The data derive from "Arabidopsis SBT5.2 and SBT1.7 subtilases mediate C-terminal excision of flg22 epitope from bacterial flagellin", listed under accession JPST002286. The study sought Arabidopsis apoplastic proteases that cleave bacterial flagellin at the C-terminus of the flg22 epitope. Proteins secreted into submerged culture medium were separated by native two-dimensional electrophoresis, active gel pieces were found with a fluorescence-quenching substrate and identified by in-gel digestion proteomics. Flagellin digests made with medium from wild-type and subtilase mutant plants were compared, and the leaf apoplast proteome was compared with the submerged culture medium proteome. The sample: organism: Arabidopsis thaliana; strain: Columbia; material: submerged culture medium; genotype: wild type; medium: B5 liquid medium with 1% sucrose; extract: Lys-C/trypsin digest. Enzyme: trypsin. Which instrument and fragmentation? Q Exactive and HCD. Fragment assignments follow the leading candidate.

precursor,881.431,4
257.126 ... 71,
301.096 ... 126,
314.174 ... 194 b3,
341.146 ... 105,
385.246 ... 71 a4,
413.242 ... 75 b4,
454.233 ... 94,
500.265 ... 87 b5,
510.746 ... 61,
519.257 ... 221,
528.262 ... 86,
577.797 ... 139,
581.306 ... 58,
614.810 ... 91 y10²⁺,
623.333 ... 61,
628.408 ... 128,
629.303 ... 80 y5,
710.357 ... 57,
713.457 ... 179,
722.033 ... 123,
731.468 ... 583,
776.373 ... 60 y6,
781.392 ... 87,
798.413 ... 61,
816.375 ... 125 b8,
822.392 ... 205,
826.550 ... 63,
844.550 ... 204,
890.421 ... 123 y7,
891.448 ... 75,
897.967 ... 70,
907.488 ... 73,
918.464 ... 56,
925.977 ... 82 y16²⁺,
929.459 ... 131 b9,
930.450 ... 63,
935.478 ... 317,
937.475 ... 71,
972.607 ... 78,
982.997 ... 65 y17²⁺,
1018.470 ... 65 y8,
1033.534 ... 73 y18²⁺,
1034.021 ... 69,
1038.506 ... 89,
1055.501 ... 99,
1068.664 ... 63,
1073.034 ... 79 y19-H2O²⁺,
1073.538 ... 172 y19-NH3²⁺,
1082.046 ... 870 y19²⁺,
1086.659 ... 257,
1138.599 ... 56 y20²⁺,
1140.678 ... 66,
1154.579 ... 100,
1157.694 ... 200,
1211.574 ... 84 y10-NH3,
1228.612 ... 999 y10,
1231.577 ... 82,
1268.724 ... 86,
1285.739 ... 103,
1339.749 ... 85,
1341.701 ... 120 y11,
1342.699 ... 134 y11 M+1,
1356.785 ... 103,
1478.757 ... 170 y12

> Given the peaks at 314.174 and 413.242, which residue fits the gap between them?
The peaks are 99.068 apart, matching valine (V) with residue mass 99.068.

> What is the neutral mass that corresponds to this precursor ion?
With 1.00728 as the proton mass, (m/z − 1.00728) × 4 = 3521.695 Da.

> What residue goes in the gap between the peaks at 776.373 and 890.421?
The difference is 114.048, which corresponds to asparagine (N), residue mass 114.043.

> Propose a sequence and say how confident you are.
VVDVSSNDLC[Carbamidomethyl]GTIPTNGPFAHIPLQNFENNPR
Match probability: 99%
Lower-ranked matches: none

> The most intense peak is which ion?
You are looking at y10 at m/z 1228.612, which corresponds to the last 10 residues (PLQNFENNPR), charge 1+.

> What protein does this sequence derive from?
Leucine-rich repeat protein 1 (LRR1, Q9FPJ5, Arabidopsis thaliana), residues 170 to 201; the same sequence is also encoded elsewhere (other genes: 2).

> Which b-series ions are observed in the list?
b3, b4, b5, b8 and b9.

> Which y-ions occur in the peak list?
y5, y6, y7, y8, y10, y11, y12, y16, y17, y18, y19 and y20.